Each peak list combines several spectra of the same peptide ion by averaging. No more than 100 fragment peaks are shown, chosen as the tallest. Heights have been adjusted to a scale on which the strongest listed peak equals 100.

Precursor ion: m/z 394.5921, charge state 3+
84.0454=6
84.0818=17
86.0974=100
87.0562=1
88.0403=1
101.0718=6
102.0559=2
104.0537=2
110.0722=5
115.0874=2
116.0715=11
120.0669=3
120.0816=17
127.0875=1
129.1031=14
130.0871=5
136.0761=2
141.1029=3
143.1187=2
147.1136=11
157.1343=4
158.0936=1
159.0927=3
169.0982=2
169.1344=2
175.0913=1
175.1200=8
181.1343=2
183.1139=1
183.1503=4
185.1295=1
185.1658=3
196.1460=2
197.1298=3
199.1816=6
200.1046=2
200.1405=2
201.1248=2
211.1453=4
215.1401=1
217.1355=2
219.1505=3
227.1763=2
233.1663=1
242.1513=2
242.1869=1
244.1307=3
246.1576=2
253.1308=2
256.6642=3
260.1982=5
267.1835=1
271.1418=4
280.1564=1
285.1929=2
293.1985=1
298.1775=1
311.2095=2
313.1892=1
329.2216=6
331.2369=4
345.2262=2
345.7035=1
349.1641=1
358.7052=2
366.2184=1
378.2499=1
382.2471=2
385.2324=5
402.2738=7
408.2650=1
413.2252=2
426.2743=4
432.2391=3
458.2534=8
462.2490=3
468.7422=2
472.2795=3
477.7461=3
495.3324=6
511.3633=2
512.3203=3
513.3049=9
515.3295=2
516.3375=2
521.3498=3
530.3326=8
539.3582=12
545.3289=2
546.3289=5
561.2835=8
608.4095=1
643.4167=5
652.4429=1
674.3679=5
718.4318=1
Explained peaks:
* 84.0454 = imm. Q-NH3
* 84.0818 = imm. K-NH3
* 86.0974 = imm. L/I
* 101.0718 = imm. Q
* 129.1031 = y1-H2O
* 130.0871 = y1-NH3
* 147.1136 = y1
* 157.1343 = internal-AL-CO
* 169.1344 = internal-VP-CO
* 183.1139 = internal-TV-H2O
* 183.1503 = internal-PL-CO
* 185.1295 = internal-AL
* 197.1298 = internal-VP
* 199.1816 = internal-LI-CO
* 200.1046 = internal-QA
* 201.1248 = internal-TV
* 211.1453 = internal-PL
* 227.1763 = internal-LI
* 242.1513 = internal-IQ
* 242.1869 = y2-H2O
* 260.1982 = y2
* 271.1418 = internal-QAA
* 285.1929 = y8 3+
* 298.1775 = internal-TVP
* 311.2095 = b3-H2O
* 313.1892 = internal-IQA
* 329.2216 = b3
* 331.2369 = y3
* 402.2738 = y4
* 408.2650 = b4-H2O
* 426.2743 = b4
* 511.3633 = a5
* 513.3049 = y5-NH3
* 521.3498 = b5-H2O
* 530.3326 = y5
* 539.3582 = b5
* 643.4167 = y6
* 652.4429 = b6
Putative peptide: KTVPLIQAALK
Chance of being right: 99%
PTMs: none
Intensity explained: 61%
From protein: tRNA N6-adenosine threonylcarbamoyltransferase (tsaD, P05852)
Residues the ladder does not order: K1-V3

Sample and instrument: The sample analysed here came from Escherichia coli. The method of fragmentation was HCD.